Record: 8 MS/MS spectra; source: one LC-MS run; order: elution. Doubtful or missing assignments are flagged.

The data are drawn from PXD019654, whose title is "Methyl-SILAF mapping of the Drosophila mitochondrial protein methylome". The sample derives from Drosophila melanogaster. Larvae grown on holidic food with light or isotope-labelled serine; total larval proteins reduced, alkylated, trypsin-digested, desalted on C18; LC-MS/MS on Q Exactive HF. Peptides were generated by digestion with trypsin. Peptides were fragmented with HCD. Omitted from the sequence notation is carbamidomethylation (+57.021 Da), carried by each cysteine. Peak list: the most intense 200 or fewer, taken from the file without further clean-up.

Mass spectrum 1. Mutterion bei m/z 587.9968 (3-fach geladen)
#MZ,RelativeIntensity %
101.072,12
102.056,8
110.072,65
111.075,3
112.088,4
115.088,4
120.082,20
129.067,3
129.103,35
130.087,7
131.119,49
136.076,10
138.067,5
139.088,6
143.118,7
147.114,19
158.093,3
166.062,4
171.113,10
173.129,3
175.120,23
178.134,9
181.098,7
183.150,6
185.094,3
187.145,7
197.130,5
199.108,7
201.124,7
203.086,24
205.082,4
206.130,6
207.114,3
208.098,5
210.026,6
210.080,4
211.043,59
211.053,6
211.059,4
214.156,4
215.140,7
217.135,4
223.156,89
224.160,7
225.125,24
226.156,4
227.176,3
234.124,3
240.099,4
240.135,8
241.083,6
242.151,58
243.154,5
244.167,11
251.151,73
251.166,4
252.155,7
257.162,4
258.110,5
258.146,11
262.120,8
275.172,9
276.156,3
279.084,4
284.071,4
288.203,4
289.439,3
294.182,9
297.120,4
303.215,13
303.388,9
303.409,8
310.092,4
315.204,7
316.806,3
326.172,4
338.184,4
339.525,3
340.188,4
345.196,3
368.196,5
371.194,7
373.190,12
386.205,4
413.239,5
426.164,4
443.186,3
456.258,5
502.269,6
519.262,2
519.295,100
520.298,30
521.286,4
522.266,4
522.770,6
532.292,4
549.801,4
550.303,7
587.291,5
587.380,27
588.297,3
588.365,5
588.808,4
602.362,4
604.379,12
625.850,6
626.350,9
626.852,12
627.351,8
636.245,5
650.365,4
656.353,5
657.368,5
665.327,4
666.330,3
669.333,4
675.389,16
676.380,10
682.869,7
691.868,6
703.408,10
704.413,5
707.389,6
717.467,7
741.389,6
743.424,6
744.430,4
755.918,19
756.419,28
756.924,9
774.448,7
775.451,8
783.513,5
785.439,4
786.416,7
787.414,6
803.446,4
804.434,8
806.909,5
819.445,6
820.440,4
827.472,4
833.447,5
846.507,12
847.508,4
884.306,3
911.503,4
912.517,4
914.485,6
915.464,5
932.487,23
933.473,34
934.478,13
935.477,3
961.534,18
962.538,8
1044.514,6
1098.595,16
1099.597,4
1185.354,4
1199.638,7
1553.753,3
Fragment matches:
102.056 imm E
110.072 imm H
111.075 imm H M+1
112.088 imm R-NH3
129.103 y1-H2O
130.087 y1-NH3
147.114 y1
223.156 a2
224.160 a2 M+1
251.151 b2
252.155 b2 M+1
294.182 y5-NH3^2
303.215 y2
413.239 int. PTLT
549.801 y9^2
550.303 int. PTLTH
604.379 y5
665.327 int. PTLTHD
666.330 int. PTLTHD M+1
707.389 y12^2
717.467 y6
755.918 y13^2
756.419 y13^2 M+1
756.924 y13^2 M+2
846.507 y7
847.508 y7 M+1
915.464 b8
961.534 y8
962.538 y8 M+1
1044.514 b9
1098.595 y9
1099.597 y9 M+1
1199.638 y10
Proposed sequence: HLPTLTHDELTTVRK selected as M+1 - 99%
Modifications: none

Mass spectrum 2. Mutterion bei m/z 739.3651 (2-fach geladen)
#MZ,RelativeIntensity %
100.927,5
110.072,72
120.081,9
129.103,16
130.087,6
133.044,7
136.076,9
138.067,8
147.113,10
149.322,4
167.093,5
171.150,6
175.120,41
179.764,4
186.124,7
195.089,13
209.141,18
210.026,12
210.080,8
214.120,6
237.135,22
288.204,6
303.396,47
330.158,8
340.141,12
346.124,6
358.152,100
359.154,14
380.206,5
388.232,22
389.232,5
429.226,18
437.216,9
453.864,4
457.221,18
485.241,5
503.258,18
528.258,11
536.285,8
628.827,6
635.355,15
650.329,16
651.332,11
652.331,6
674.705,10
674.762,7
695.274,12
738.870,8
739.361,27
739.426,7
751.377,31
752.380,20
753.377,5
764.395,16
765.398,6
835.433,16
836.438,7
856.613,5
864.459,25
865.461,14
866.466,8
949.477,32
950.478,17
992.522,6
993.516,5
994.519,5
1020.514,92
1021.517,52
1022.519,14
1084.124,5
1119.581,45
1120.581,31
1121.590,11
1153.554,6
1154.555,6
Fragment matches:
110.072 imm H
120.081 imm F
136.076 imm Y
167.093 int. GH-CO
175.120 y1
195.089 int. GH
209.141 int. HV-CO
237.135 int. HV
330.158 a3
340.141 b3-H2O
358.152 b3
359.154 b3 M+1
429.226 a4
437.216 y3
457.221 b4
528.258 b5
536.285 y4
628.827 y11^2
635.355 y5
738.870 p^2
764.395 y6
765.398 y6 M+1
835.433 y7
836.438 y7 M+1
949.477 y8
950.478 y8 M+1
1020.514 y9
1021.517 y9 M+1
1022.519 y9 M+2
1119.581 y10
1120.581 y10 M+1
1121.590 y10 M+2
Proposed sequence: YGHVANAEVVFDR selected as M+1 - 90%
Modifications: none

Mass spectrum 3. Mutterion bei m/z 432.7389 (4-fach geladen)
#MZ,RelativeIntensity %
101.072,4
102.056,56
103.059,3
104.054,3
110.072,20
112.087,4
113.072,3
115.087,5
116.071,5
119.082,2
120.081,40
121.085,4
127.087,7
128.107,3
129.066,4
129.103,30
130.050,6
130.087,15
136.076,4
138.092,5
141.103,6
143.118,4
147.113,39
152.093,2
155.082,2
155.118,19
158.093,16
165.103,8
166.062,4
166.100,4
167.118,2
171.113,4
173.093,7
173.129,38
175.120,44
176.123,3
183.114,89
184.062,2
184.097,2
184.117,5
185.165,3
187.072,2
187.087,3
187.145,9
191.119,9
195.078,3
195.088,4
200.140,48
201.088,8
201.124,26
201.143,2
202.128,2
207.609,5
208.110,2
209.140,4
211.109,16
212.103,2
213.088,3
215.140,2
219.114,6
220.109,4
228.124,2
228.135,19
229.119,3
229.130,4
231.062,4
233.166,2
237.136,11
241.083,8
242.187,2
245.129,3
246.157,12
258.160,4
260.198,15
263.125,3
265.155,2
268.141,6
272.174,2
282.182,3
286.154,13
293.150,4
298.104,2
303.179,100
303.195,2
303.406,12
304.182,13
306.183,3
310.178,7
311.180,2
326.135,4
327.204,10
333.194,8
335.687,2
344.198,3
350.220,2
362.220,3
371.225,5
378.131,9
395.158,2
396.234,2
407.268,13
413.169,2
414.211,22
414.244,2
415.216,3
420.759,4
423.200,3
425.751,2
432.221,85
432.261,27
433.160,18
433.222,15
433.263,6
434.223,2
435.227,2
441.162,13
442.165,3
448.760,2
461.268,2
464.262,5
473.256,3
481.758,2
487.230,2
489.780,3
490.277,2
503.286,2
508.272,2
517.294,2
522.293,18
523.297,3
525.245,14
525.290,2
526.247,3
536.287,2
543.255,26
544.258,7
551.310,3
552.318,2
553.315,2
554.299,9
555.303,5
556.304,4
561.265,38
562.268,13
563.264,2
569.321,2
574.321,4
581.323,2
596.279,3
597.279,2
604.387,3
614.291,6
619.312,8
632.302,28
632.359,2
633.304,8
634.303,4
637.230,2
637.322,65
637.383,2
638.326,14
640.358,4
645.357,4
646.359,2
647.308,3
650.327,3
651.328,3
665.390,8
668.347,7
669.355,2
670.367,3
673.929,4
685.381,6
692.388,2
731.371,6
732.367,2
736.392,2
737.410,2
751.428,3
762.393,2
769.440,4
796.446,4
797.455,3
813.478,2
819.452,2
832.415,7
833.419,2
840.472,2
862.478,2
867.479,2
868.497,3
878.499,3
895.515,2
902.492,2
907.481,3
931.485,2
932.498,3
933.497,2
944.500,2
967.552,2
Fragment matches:
101.072 int. GA-CO
102.056 imm E
103.059 imm E M+1
110.072 imm H
112.087 imm R-NH3
120.081 imm F
121.085 imm F M+1
129.066 int. GA
143.118 int. VA-CO
152.093 y3^2
158.093 y1-NH3
171.113 int. VA
173.093 int. AE-CO
173.129 int. VT-CO
175.120 y1
176.123 y1 M+1
183.114 int. VT-H2O
184.117 int. VT-H2O M+1
187.072 int. EG
195.088 int. HG
200.140 a2
201.088 int. AE
201.124 int. VT
201.143 a2 M+1
202.128 int. VT M+1
207.609 y4-H2O^2
208.110 y4-H2O^2 M+1
209.140 int. VH-CO
211.109 b2-NH3
228.135 b2
229.130 y2-NH3
237.136 int. VH
246.157 y2
286.154 y3-NH3
303.179 y3
304.182 y3 M+1
310.178 b3-NH3
311.180 b3-NH3 M+1
327.204 b3
333.194 int. GFK
350.220 int. LVH
414.211 y4-H2O
415.216 y4-H2O M+1
432.261 int. GFKV
433.263 int. GFKV M+1
464.262 b4
489.780 b9-H2O^2
543.255 y5-H2O
544.258 y5-H2O M+1
561.265 y5
562.268 y5 M+1
614.291 y6-H2O
632.302 y6
633.304 y6 M+1
634.303 y6 M+2
640.358 a6
651.328 b6-NH3
668.347 b6
669.355 b6 M+1
731.371 y7
732.367 y7 M+1
796.446 b7
797.455 b7 M+1
832.415 y8
833.419 y8 M+1
878.499 b8-NH3
895.515 b8
931.485 y9
Proposed sequence: NLVHGFKVTVAEEGAR selected as M+1 - 99%
Modifications: none

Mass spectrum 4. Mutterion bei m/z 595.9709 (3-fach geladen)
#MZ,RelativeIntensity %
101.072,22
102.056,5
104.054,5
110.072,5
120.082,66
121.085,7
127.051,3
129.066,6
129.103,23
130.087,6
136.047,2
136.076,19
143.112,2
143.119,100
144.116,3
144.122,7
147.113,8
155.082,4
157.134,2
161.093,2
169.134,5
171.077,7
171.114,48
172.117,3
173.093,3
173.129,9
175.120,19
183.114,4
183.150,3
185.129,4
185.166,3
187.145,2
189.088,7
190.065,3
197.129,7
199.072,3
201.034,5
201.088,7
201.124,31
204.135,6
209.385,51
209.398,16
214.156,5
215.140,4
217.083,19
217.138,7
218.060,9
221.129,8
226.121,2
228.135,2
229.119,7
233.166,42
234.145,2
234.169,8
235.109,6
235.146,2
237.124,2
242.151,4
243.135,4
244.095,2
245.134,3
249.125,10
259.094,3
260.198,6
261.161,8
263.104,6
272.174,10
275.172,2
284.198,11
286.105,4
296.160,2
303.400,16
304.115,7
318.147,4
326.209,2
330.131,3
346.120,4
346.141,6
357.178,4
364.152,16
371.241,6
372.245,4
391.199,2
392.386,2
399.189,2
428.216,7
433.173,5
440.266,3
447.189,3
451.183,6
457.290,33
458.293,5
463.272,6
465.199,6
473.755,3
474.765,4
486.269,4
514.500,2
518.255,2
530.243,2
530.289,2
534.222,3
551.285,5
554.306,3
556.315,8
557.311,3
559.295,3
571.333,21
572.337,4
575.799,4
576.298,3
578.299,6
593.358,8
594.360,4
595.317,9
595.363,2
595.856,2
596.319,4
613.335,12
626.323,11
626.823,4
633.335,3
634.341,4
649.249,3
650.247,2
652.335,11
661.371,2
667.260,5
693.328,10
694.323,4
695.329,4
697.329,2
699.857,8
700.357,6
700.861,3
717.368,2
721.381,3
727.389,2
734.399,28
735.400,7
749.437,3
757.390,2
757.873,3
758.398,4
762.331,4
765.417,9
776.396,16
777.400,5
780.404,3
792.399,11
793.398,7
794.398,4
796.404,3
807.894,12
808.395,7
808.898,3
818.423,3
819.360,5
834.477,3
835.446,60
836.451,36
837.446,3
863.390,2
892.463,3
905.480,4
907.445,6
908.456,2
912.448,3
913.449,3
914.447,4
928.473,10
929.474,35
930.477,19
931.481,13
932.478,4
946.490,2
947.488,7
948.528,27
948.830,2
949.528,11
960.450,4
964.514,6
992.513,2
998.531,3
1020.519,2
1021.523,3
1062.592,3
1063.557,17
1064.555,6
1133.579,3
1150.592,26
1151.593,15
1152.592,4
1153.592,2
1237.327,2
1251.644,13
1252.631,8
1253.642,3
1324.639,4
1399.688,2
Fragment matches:
120.082 imm F
121.085 imm F M+1
136.076 imm Y
143.119 a2
144.122 a2 M+1
155.082 int. PG
161.093 int. TS-CO
171.077 int. TS-H2O
171.114 b2
172.117 b2 M+1
173.129 int. VT-CO
175.120 y1
183.114 int. VT-H2O
187.145 int. IT-CO
189.088 int. TS
197.129 int. IT-H2O
199.072 int. TD-H2O
201.124 int. VT
215.140 int. IT
217.083 int. TD
221.129 int. FT-CO
229.119 int. DI
235.109 int. DF-CO
249.125 int. FT
263.104 int. DF
286.105 int. TSD-H2O
304.115 int. TSD
346.141 int. TDF-H2O
364.152 int. TDF
440.266 y4-NH3
451.183 int. DFTS
457.290 y4
458.293 y4 M+1
465.199 int. TDFT
474.765 y8^2
554.306 y5-NH3
571.333 y5
572.337 y5 M+1
575.799 y10^2
576.298 y10^2 M+1
626.323 y11^2
626.823 y11^2 M+1
699.857 y12^2
700.357 y12^2 M+1
700.861 y12^2 M+2
717.368 y6-NH3
734.399 y6
735.400 y6 M+1
807.894 y14^2
808.395 y14^2 M+1
808.898 y14^2 M+2
818.423 y7-NH3
819.360 b8-H2O
835.446 y7
836.451 y7 M+1
948.528 y8
949.528 y8 M+1
1063.557 y9
1064.555 y9 M+1
1150.592 y10
1151.593 y10 M+1
1152.592 y10 M+2
1153.592 y10 M+3
1251.644 y11
Proposed sequence: AVTDFTSDITYNPGKR selected as M+1 - 99%
Modifications: none

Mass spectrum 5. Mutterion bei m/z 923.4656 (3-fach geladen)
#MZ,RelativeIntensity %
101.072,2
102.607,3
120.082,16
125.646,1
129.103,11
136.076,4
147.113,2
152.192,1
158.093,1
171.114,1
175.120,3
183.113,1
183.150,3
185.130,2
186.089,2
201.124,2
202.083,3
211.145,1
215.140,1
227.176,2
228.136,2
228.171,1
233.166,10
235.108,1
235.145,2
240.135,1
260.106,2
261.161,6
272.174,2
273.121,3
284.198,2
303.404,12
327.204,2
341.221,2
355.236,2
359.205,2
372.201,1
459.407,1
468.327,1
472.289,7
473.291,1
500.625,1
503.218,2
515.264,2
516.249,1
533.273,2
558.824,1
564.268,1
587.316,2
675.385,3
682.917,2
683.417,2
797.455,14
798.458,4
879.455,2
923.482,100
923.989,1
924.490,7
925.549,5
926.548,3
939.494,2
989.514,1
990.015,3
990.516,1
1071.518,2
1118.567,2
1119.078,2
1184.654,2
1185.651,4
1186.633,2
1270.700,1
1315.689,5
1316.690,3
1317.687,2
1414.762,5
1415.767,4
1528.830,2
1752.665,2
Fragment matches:
101.072 imm Q
120.082 imm F
158.093 y1-NH3
175.120 y1
183.113 int. LS-H2O
183.150 int. PI-CO
186.089 int. NA
201.124 int. LS
202.083 int. SN
211.145 int. PI
228.136 y4-NH3^2
233.166 a2
235.108 int. FS
260.106 int. MQ
261.161 b2
272.174 y2
273.121 int. SNA
359.205 y3
472.289 y4
473.291 y4 M+1
515.264 b5-H2O
516.249 b5-NH3
533.273 b5
587.316 y5
797.455 y7
798.458 y7 M+1
925.549 y8
926.548 y8 M+1
989.514 y17^2
990.015 y17^2 M+1
990.516 y17^2 M+2
1118.567 y19^2
1119.078 y19^2 M+1
1184.654 y10
1315.689 y11
1316.690 y11 M+1
1317.687 y11 M+2
1414.762 y12
1415.767 y12 M+1
Proposed sequence: LFSNAEQ[+0.9840]TSDFIVMMQKPIDLSPR - 65%; else LFSNAEQTSDFIVMMQKPIDLSPR selected as M+1 - 20%
Either deamidation, or the instrument picked a heavier isotope.

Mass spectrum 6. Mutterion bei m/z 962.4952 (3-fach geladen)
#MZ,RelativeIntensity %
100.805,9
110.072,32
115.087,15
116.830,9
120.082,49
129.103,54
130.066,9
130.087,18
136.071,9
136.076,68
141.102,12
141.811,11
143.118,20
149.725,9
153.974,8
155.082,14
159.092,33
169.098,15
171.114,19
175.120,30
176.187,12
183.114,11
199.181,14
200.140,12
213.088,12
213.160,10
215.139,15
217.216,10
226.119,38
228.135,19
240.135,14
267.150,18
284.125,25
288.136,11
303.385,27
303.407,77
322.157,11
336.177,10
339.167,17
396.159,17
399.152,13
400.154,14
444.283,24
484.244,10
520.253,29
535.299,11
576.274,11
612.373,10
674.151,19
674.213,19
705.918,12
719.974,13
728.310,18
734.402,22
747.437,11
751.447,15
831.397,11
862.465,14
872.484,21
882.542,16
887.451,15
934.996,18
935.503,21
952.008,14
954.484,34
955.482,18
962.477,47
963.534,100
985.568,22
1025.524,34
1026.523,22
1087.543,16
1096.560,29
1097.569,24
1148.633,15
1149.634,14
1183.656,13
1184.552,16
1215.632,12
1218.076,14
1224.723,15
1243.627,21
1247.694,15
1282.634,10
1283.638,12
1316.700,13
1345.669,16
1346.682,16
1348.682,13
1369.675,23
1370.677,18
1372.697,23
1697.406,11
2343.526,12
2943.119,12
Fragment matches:
136.076 imm Y
159.092 imm W
175.120 y1
734.402 y5
887.451 b8
954.484 y7
955.482 y7 M+1
1025.524 y8
1026.523 y8 M+1
1096.560 y9
1097.569 y9 M+1
1215.632 b11
1282.634 y10
1283.638 y10 M+1
1369.675 y11
1370.677 y11 M+1
Proposed sequence: KVEQTTAEKEAWLSWAAGYPYIWR selected as M+2 - 90%
Modifications: none

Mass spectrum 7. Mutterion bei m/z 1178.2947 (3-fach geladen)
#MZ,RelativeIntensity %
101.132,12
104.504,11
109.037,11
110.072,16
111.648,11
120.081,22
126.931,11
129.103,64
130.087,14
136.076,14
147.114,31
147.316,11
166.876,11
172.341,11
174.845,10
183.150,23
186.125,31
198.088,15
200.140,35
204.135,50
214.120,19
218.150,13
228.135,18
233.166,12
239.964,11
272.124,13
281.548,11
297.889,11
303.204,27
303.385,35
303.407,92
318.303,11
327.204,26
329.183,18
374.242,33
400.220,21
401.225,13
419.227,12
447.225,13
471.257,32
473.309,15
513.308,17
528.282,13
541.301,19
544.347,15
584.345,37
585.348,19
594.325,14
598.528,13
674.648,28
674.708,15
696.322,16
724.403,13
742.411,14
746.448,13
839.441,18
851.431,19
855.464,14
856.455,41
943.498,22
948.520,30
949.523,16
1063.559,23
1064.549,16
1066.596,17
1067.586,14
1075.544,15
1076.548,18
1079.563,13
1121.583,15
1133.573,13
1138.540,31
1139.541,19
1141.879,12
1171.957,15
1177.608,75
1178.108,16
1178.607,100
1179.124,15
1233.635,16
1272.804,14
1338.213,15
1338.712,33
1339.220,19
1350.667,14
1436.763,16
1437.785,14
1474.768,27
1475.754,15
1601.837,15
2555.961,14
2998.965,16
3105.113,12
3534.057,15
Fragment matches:
120.081 imm F
129.103 y1-H2O
130.087 y1-NH3
147.114 y1
186.125 y2-H2O
200.140 b2
204.135 y2
228.135 int. AVG
272.124 int. EAA
303.204 y3
327.204 int. VAVG
329.183 b3
374.242 y4
400.220 b4
471.257 b5
473.309 y5
544.347 y6
584.345 b6
585.348 b6 M+1
724.403 b8-H2O
742.411 b8
746.448 y8
856.455 b9
948.520 y10
949.523 y10 M+1
1063.559 y11
1066.596 b11
1133.573 y23^2
1171.957 p-H2O^3
1233.635 y25^2
1338.712 y27^2
1339.220 y27^2 M+1
1474.768 y30^2
Proposed sequence: AKEAALGTNPLSLGANATN[+0.9840]GDKFLLDMATTAVAVGK selected as M+1 - 65%; else AKEAALGTNPLSLGAN[+0.9840]ATNGDKFLLDMATTAVAVGK selected as M+1 - 20%

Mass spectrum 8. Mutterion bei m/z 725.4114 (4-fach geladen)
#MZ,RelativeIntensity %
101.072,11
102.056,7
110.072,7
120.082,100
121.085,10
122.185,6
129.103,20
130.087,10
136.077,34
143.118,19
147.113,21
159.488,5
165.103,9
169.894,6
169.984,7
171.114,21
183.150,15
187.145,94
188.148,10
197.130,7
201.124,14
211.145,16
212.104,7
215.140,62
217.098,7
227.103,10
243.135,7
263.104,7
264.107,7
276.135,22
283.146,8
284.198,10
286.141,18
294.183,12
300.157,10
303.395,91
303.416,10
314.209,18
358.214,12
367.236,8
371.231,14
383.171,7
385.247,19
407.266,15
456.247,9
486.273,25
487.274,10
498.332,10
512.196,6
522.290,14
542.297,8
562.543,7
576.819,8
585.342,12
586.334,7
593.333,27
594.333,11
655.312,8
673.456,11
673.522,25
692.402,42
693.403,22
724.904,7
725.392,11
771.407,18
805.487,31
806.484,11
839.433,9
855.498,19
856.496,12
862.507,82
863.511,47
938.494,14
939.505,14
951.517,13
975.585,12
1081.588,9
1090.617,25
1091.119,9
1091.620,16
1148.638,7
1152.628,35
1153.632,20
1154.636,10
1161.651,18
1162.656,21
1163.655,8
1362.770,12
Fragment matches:
101.072 imm Q
102.056 imm E
120.082 imm F
121.085 imm F M+1
129.103 y1-H2O
130.087 y1-NH3
143.118 int. VA-CO
147.113 y1
171.114 int. VA
183.150 int. PI-CO
187.145 a2
188.148 a2 M+1
197.130 b2-H2O
211.145 int. PI
215.140 b2
227.103 int. PE
276.135 int. FQ
284.198 int. IVA
286.141 int. VAD
294.183 y2
300.157 int. ADI
314.209 b3
358.214 int. PIF
367.236 b4-H2O
385.247 b4
407.266 y3
486.273 int. PIFQ
487.274 int. PIFQ M+1
498.332 b5
522.290 y4
576.819 b11^2
585.342 int. PIFQV
593.333 y5
594.333 y5 M+1
692.402 y6
693.403 y6 M+1
805.487 y7
806.484 y7 M+1
855.498 b8
856.496 b8 M+1
862.507 y8
863.511 y8 M+1
975.585 y9
1081.588 b10
1090.617 y10
1091.620 y10 M+1
1152.628 b11
1153.632 b11 M+1
1154.636 b11 M+2
1161.651 y11
1162.656 y11 M+1
1163.655 y11 M+2
1362.770 b13
Proposed sequence: TIVAINKDPEAPIFQVADIGIVADLFK selected as M+1 - 98%
Modifications: none